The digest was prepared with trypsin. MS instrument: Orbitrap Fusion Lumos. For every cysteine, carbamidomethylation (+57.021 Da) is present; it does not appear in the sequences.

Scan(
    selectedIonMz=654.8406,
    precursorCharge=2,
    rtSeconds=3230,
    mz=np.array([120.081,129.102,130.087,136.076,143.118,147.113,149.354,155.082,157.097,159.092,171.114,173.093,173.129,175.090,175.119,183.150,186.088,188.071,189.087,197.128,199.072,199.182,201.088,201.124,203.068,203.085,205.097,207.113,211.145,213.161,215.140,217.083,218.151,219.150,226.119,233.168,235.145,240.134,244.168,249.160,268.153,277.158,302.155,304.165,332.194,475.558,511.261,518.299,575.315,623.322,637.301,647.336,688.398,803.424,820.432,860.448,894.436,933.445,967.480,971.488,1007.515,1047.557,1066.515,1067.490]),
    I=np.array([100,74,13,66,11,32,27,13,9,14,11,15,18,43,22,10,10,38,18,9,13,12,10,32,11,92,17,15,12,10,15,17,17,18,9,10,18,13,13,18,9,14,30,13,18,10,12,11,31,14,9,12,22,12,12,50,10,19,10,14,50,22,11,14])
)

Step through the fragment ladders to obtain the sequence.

The precursor is at m/z 654.8406, its charge is 2+, and its neutral mass is 1307.667 Da.

From the C-terminus, the y series, with water plus one proton (19.018) as its origin:
y1 147.113: +128.095 = K
y2 218.151: +71.038 = A
y3 332.194: +114.043 = N
y5 518.299: +186.105 = a gap consistent with S + V
y6 575.315: +57.016 = G
y7 688.398: +113.083 = L/I
y8 803.424: +115.026 = D
y9 860.448: +57.024 = G
y10 1007.515: +147.067 = F
Delta mass, final y ion to intact peptide (MH+): 301.16 = a gap of unknown composition

b series from the N-terminal end, starting value H+ (1.007):
b2 203.085: +202.078 = a gap consistent with A + M, or D + S, or T + T
b3 302.155: +99.070 = V

Combined: <gap 202.078>VFGDLG<gap 186.105>NAK. These steps give only the mass of each gap. Any L could be I.

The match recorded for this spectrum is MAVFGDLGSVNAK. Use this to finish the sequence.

MA weighs 202.078, for the gap of 202.078.
SV weighs 186.100, for the gap of 186.105.
Calculated mass 1307.654 Da; observed 1307.667 Da.

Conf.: 0.99
Explained peaks: {"120.081": "imm. F", "129.102": "y1-H2O", "130.087": "y1-NH3", "143.118": "internal-AV-CO", "147.113": "y1", "171.114": "internal-AV", "175.090": "a2", "186.088": "internal-NA", "201.124": "y2-NH3", "203.085": "b2", "205.097": "internal-FG", "218.151": "y2", "302.155": "b3", "304.165": "internal-VFG", "332.194": "y3", "518.299": "y5", "575.315": "y6", "688.398": "y7", "803.424": "y8", "860.448": "y9", "1007.515": "y10"}